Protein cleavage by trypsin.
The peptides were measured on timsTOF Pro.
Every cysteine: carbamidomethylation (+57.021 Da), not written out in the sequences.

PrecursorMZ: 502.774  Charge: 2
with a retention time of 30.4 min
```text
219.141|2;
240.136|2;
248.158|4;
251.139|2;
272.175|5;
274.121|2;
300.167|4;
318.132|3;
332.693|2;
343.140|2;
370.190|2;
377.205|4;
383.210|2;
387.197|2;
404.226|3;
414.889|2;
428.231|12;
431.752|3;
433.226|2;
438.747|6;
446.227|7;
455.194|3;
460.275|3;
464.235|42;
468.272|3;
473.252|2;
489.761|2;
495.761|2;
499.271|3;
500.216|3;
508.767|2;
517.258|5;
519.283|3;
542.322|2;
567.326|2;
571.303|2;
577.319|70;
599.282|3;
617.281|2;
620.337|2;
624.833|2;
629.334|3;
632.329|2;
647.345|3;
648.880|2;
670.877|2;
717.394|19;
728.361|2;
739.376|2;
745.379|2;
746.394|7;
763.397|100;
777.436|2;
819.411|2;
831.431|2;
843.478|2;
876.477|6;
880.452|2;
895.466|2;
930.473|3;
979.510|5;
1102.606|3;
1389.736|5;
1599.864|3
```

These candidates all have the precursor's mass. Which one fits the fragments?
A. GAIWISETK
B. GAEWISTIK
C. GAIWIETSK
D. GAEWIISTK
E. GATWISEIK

A fits best. In terms of matched b and y ions, the counts are 8 for A, 2 for B, 6 for C, 3 for D and 2 for E.

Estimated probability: 0.99
Fragment assignments:
248.158: y2
318.132: int SET
377.205: y3
428.231: b4
438.747: y7^2
446.227: y4-18
464.235: y4
577.319: y5
739.376: b7-18
745.379: y6-18
763.397: y6
876.477: y7